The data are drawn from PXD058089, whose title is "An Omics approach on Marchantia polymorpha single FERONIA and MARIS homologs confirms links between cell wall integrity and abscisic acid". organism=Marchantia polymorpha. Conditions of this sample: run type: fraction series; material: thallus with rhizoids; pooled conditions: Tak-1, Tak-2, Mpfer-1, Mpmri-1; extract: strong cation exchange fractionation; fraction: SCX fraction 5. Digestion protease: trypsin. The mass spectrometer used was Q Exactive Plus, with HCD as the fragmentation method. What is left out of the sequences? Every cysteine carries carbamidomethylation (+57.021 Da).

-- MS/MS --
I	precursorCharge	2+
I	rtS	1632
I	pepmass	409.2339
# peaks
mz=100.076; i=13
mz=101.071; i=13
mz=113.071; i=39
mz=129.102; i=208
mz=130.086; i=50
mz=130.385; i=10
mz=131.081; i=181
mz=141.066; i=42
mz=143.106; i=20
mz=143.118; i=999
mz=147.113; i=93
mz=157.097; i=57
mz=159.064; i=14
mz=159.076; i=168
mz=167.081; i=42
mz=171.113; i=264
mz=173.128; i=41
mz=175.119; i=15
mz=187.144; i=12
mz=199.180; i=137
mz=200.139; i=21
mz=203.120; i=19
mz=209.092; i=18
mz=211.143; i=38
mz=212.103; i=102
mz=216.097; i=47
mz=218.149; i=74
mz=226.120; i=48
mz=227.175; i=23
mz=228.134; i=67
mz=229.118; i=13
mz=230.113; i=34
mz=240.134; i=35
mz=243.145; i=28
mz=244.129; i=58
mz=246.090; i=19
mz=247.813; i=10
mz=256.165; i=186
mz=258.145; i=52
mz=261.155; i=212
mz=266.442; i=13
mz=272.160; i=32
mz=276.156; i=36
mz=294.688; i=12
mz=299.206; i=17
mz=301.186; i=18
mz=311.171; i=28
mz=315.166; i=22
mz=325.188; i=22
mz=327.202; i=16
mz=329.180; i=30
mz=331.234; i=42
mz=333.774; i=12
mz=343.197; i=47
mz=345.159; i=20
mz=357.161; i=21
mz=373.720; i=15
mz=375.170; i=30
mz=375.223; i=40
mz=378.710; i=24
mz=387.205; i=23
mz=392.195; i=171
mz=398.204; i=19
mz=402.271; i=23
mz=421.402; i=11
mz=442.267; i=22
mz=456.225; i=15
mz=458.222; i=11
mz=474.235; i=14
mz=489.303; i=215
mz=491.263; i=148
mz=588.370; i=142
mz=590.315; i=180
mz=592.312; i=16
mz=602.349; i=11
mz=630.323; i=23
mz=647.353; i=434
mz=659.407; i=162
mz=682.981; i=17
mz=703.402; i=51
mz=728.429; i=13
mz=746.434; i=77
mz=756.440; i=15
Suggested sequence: AVGVVMNK (firm, 99%)
Formula: C35H64N10O10S
Matched intensity: 54%
Cleavages seen: 6 of 7
From protein: 60S ribosomal protein L21 (AXG93_3893s1150, A0A176WA97)
Observed mass: 816.453 Da
Residues the ladder does not order: A1-V2
Fragment matches:
- y1-H2O, 129.10
- y1-NH3, 130.09
- a2, 143.12
- y1, 147.11
- VG internal, 157.10
- b2, 171.11
- a3, 200.14
- b3, 228.13
- y2-H2O, 243.15
- y2-NH3, 244.13
- MN internal, 246.09
- VGV internal, 256.17
- y2, 261.16
- a4, 299.21
- b4, 327.20
- VMN internal, 345.16
- y3-NH3, 375.17
- GVVM internal, 387.21
- y3, 392.20
- y4-NH3, 474.24
- y4, 491.26
- y6-NH3, 630.32
- y6, 647.35
Apparently also in the isolation window: ASAVSALAK, charge 2, m/z 409.24; its peaks: b2 159.08, y2 218.15, b3 230.11, b4 329.18, y3 331.23, y4 402.27, y5 489.30, y6 588.37, y7 659.41